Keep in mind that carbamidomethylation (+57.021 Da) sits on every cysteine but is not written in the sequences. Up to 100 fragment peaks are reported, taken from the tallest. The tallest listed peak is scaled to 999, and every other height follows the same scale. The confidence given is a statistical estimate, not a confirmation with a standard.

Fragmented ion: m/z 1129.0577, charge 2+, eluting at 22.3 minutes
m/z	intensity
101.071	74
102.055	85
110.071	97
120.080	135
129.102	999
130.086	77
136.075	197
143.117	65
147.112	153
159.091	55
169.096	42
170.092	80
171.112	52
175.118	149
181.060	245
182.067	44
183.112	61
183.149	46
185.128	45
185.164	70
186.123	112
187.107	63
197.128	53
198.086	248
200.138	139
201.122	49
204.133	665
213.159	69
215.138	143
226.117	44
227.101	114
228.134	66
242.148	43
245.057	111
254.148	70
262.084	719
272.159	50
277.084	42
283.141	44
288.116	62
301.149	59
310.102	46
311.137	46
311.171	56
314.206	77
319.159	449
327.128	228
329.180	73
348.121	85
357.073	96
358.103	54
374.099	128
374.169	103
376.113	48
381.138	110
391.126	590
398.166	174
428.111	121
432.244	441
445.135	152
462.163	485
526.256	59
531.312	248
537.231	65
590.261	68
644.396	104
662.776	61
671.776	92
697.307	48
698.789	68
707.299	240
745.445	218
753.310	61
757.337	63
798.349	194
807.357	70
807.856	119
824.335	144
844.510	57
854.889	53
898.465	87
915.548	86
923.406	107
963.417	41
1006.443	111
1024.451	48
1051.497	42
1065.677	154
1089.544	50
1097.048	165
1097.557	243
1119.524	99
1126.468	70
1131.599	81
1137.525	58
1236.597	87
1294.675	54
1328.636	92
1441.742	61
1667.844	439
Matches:
#1 NM[+15.9949]EAKPEFYSEAVTLVIDGK, 99%
Elemental formula: C100H157N23O34S | Precursor error: +1.1 ppm | Intensity explained: 80% | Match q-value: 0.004 | Observed mass: 2256.101 Da
Identified fragments:
* 147.112 = y(1)
* 204.133 = y(2)
* 319.159 = y(3)
* 432.244 = y(4)
* 531.312 = y(5)
* 644.396 = y(6)
* 745.445 = y(7)
* 844.510 = y(8)
* 915.548 = y(9)
* 1294.675 = y(12)
* 1441.742 = y(13)
* 1667.844 = y(15)
* 898.465 = y(16)++
* 262.084 = b(2)
* 391.126 = b(3)
* 462.163 = b(4)
* 590.261 = b(5)
* 963.417 = b(8)
* 1126.468 = b(9)
* 671.776 = b(11)++
* 707.299 = b(12)++
* 807.357 = b(14)++
* 129.102 = y(1)-H2O
* 130.086 = y(1)-NH3
* 186.123 = y(2)-H2O
* 187.107 = y(2)-NH3
* 301.149 = y(3)-H2O
* 198.086 = b(2)-CH4SO
* 245.057 = b(2)-NH3
* 327.128 = b(3)-CH4SO
* 374.099 = b(3)-NH3
* 398.166 = b(4)-CH4SO
* 445.135 = b(4)-NH3
* 526.256 = b(5)-CH4SO
* 798.349 = b(7)-H2O
* 662.776 = b(11)-H2O++
* 698.789 = b(12)-NH3++
* 854.889 = b(15)-H2O++
* 1097.048 = parent-CH4SO++
* 143.117 = internal AV-CO
* 171.112 = internal AV
* 183.112 = internal VT-H2O
* 185.164 = internal LV-CO
* 197.128 = internal TL-H2O
* 200.138 = internal AK
* 201.122 = internal VT
* 213.159 = internal LV
* 215.138 = internal TL
* 227.101 = internal PE
* 254.148 = internal AVT-H2O
* 272.159 = internal AVT
* 277.084 = internal M[+15.9949]E
* 283.141 = internal FY-CO
* 288.116 = internal SEA
* 311.137 = internal FY
* 311.171 = internal EAK-H2O
* 314.206 = internal VTL
* 329.180 = internal EAK
* 348.121 = internal M[+15.9949]EA
* 374.169 = internal PEF
* 537.231 = internal PEFY
* 753.310 = internal PEFYSE
* 102.055 = imm E
* 120.080 = imm F
* 136.075 = imm Y
* 807.856 = b(14)++ M+1
* 1097.557 = parent-CH4SO++ M+1

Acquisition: Protease used: trypsin. Tandem mass spectra were obtained on Q Exactive HF by means of HCD fragmentation.